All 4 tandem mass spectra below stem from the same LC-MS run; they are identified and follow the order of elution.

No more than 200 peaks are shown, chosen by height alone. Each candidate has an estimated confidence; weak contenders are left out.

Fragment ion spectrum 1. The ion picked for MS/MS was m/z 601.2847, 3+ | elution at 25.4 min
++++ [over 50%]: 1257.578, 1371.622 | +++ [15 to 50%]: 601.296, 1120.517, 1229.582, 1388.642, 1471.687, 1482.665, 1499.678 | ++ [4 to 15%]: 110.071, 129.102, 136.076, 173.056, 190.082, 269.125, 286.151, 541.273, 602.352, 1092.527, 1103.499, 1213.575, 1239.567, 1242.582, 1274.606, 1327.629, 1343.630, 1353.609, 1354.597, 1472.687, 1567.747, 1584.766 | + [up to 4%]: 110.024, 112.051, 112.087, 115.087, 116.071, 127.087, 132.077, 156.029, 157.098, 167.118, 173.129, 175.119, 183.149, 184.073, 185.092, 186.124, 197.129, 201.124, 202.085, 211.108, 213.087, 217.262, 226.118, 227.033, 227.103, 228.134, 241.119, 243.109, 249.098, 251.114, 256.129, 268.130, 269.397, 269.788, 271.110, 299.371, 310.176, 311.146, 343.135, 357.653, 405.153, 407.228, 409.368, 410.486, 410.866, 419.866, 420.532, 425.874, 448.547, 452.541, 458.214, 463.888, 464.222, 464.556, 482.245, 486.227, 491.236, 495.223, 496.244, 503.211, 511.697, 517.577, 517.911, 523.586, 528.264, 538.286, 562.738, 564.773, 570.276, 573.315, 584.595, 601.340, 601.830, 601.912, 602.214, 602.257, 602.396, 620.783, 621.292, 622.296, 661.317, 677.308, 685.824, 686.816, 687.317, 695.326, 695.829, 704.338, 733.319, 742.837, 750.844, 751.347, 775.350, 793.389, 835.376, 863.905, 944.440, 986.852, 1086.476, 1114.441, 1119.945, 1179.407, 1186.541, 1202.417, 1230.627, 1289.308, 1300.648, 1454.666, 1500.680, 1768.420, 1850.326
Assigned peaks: 190.082 is y2+ +NG | 286.151 is b2+ +ER | 541.273 is b5+ +PSA | 704.338 is b6+ +Y | 835.376 is b7+ +M | 496.244 is b8++ +R | 1120.517 is b9+ +E | 1257.578 is b10+ +H | 1371.622 is b11+ +N | 1499.678 is b12+ +Q | 863.905 is b14++ +LN | 173.056 is y2-NH3+ | 269.125 is b2-NH3+ | 1103.499 is b9-NH3+ | 1239.567 is b10-H2O+ | 620.783 is b10-NH3++ | 1353.609 is b11-H2O+ | 1354.597 is b11-NH3+ | 677.308 is b11-H2O++ | 1482.665 is b12-NH3+ | 1092.527 is a9+ | 1229.582 is a10+ | 1343.630 is a11+ | 1471.687 is a12+ | 157.098 is int(PS-CO) | 185.092 is int(PS) | 228.134 is int(LN) | 243.109 is int(NQ) | 256.129 is int(PSA) | 110.071 is imm(H) | 112.087 is imm(R-NH3) | 136.076 is imm(Y) | 1472.687 is a12+ isotope | 1500.680 is b12+ isotope
Peptide candidates:
1) ERPSAYMREHNQLNG [very high]
Molecular formula: C74H116N26O25S; Cleavages seen: 11 of 14; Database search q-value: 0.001

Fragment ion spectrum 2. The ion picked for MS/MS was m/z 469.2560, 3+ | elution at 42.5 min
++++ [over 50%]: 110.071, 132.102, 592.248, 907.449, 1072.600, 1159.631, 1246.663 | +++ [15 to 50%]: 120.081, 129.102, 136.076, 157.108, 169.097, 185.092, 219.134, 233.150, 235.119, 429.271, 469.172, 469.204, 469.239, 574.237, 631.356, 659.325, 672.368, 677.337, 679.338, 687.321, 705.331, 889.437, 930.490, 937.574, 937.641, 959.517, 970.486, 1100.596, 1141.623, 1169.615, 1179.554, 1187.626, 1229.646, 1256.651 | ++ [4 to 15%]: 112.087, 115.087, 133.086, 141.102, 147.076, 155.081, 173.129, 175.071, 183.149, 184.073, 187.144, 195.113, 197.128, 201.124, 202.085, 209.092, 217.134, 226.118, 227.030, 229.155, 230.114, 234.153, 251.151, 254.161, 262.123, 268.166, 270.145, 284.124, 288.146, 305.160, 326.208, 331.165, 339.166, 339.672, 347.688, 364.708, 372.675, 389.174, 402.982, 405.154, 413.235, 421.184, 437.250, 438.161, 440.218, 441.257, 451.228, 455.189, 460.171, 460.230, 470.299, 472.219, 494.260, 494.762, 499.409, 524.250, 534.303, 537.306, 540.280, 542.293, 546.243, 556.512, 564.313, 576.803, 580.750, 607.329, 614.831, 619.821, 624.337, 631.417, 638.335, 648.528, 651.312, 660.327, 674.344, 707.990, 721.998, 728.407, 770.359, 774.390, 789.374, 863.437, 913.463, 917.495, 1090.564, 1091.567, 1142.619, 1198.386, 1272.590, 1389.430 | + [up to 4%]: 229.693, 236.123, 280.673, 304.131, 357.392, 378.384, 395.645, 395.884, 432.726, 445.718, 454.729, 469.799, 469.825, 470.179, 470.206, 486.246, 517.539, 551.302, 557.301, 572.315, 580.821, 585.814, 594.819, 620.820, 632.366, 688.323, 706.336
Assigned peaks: 132.102 is y1+ +L | 219.134 is y2+ +S | 576.803 is y11++ | 254.161 is b2+ +RP | 774.390 is b7+ | 930.490 is b8+ +R | 494.260 is b9++ +G | 1100.596 is b10+ +I | 1187.626 is b11+ +S | 201.124 is y2-H2O+ | 494.762 is y10-NH3++ | 913.463 is b8-NH3+ | 970.486 is b9-NH3+ | 542.293 is b10-NH3++ | 1169.615 is b11-H2O+ | 1256.651 is b12-H2O+ | 1072.600 is a10+ | 1159.631 is a11+ | 112.087 is imm(R-NH3) | 120.081 is imm(F)
Peptide candidates:
1) RPFGSQTRGISSL [very high]
Molecular formula: C60H100N20O19; Cleavages seen: 7 of 12; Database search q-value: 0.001

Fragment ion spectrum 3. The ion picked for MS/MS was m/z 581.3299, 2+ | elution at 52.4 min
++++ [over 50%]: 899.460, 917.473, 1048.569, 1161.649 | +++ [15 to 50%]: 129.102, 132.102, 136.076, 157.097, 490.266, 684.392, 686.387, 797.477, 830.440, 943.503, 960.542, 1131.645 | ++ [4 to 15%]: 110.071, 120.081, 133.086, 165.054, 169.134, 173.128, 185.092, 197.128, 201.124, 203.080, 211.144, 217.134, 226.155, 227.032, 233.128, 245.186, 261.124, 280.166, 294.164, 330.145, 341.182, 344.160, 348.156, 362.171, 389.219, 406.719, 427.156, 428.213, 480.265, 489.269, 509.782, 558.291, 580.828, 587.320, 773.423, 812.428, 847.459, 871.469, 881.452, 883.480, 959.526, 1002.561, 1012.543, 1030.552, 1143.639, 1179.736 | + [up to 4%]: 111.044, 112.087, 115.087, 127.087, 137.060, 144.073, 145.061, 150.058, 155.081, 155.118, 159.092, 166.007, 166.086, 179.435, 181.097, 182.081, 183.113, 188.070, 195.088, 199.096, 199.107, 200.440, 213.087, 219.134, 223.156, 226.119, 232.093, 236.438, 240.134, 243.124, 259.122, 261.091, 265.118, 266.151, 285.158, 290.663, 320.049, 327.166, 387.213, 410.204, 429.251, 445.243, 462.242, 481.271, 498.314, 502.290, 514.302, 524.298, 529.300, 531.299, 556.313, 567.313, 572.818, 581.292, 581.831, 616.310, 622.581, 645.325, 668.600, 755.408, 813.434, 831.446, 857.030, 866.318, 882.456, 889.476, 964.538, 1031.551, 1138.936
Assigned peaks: 132.102 is y1+ +L | 245.186 is y2+ +L | 226.155 is b2+ +KP | 389.219 is b3+ +Y | 490.266 is b4+ +T | 587.320 is b5+ +P | 294.164 is b5++ | 686.387 is b6+ +V | 773.423 is b7+ +S | 387.213 is b7++ | 830.440 is b8+ +G | 917.473 is b9+ +S | 1030.552 is b10+ +L | 285.158 is b5-H2O++ | 755.408 is b7-H2O+ | 812.428 is b8-H2O+ | 406.719 is b8-H2O++ | 899.460 is b9-H2O+ | 1012.543 is b10-H2O+ | 889.476 is a9+ | 1002.561 is a10+ | 572.818 is p-NH3++ | 1161.649 is p+ | 232.093 is int(SGS) | 341.182 is int(PVSG) | 344.160 is int(PYT-H2O) | 362.171 is int(PYT) | 428.213 is int(PVSGS) | 558.291 is int(PYTPV) | 645.325 is int(PYTPVS) | 136.076 is imm(Y) | 813.434 is b8-H2O+ isotope | 831.446 is b8+ isotope | 1031.551 is b10+ isotope
Peptide candidates:
1) KPYTPVSGSLL [very high]
Molecular formula: C54H88N12O16; Cleavages seen: 9 of 10; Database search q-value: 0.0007

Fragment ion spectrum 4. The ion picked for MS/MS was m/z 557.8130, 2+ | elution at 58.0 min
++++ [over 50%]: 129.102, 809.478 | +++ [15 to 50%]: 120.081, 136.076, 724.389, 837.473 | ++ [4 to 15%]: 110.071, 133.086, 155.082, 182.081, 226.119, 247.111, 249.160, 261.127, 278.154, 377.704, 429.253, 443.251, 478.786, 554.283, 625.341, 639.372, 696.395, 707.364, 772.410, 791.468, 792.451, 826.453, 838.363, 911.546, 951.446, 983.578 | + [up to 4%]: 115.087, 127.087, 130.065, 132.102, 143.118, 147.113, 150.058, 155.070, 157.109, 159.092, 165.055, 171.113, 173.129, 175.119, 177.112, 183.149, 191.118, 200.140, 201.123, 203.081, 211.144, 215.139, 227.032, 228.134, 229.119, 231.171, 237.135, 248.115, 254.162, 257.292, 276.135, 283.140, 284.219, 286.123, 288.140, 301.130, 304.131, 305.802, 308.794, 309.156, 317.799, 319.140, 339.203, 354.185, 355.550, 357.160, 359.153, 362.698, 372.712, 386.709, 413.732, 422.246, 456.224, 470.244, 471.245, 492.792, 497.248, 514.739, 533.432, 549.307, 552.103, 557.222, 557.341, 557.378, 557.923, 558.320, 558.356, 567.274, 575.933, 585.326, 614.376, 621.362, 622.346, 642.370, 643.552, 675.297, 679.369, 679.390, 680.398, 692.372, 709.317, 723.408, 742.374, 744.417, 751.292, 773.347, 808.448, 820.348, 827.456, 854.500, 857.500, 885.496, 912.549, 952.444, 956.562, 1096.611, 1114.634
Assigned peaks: 150.058 is y1+ +M | 278.154 is y2+ +K | 254.162 is b2+ +RP | 554.283 is b4+ +WN | 724.389 is b6+ +LG | 362.698 is b6++ | 837.473 is b7+ +I | 261.127 is y2-NH3+ | 237.135 is b2-NH3+ | 707.364 is b6-NH3+ | 354.185 is b6-NH3++ | 696.395 is a6+ | 809.478 is a7+ | 159.092 is imm(W)
Peptide candidates:
1) RPWNLGIKM [very high]
Molecular formula: C51H83N15O11S; Cleavages seen: 5 of 8; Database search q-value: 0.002
Apparently also in the isolation window: RPQDKFLVL (2+), giving 132.102 is y1+ | 231.171 is y2+ | 497.248 is b4+ | 625.341 is b5+ | 772.410 is b6+ | 885.496 is b7+

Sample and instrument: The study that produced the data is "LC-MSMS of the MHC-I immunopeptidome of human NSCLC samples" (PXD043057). The sample comes from Homo sapiens. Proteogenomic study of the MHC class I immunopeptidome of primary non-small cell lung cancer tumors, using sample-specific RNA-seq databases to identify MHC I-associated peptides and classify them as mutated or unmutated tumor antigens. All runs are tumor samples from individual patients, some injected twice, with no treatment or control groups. The sample: material: lung tumor tissue; clinical group: non-small cell lung carcinoma; extract: MHC class I immunoprecipitation (W6/32), eluted peptides. These peptides were analyzed without prior protease digestion. Acquisition instrument: orbitrap.